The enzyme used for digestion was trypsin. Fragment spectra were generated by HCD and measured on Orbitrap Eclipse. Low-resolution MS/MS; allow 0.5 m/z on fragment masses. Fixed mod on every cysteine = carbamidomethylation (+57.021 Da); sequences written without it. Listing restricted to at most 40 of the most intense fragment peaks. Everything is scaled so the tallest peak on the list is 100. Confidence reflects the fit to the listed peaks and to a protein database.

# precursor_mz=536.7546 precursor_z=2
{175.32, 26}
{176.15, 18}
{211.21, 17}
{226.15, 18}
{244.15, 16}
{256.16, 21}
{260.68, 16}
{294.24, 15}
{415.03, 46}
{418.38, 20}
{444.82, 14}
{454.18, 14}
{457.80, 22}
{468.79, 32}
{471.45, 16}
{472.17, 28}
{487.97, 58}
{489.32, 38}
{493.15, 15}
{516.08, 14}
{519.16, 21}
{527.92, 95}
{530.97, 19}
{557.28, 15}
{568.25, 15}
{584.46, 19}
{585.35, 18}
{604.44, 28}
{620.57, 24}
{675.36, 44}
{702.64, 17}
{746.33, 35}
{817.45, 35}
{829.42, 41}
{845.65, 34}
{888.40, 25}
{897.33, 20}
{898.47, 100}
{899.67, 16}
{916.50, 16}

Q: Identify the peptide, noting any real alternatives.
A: SPAAAAADGGER
Est. probability: 95%
Lower-ranked matches: nothing close

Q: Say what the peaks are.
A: 175.32 is y1; 418.38 is y4; 604.44 is y6; 675.36 is y7; 746.33 is y8; 817.45 is y9; 888.40 is y10; 444.82 is y10²⁺; 256.16 is b3; 898.47 is b11; 527.92 is parent-H2O²⁺; 899.67 is b11 iso1

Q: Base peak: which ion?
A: m/z 898.47 is due to b11, that is, the first 11 residues (SPAAAAADGGE), charge 1+.

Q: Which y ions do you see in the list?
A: y1, y4, y6, y7, y8, y9 and y10.

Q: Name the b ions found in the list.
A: b3 and b11.